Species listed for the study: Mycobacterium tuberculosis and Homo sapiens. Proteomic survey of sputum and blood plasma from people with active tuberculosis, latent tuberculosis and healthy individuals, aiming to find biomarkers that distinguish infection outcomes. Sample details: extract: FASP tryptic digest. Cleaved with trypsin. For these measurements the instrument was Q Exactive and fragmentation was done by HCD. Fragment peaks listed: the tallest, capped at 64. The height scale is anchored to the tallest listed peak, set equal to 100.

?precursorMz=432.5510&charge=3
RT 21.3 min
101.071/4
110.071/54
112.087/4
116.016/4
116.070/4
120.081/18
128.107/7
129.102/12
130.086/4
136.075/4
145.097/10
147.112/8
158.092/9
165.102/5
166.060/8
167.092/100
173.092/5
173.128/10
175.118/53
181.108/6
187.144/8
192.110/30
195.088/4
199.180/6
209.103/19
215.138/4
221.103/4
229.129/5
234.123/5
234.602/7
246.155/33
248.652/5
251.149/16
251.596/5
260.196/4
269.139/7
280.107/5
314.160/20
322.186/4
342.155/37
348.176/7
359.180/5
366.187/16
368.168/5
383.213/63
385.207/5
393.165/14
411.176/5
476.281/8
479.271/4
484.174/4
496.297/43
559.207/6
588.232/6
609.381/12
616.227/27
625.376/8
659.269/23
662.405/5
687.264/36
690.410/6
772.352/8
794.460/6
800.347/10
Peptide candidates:
- H[Carbamidomethyl]FC[Carbamidomethyl]GGALIHAR: fair
- [Carbamidomethyl]-HFC[Carbamidomethyl]GGALIHAR: speculative
Localization is not certain.
Fragment matches for the leading candidate:
- H immonium, 110.07
- R-NH3 immonium, 112.09
- F immonium, 120.08
- y1-NH3, 158.09
- a1, 167.09
- y1, 175.12
- int(HA-CO), 181.11
- y3++, 192.11
- int(HA), 209.10
- y2-NH3, 229.13
- y2, 246.16
- y4++, 248.65
- int(IH), 251.15
- b3++, 251.60
- b4++, 280.11
- a2, 314.16
- int(IHA), 322.19
- b2, 342.16
- y3-NH3, 366.19
- y3, 383.21
- y4-NH3, 479.27
- b3-H2O, 484.17
- y4, 496.30
- b4, 559.21
- a5, 588.23
- y5, 609.38
- b5, 616.23
- a6, 659.27
- b6, 687.26
- a7, 772.35
- y8, 794.46
- b7, 800.35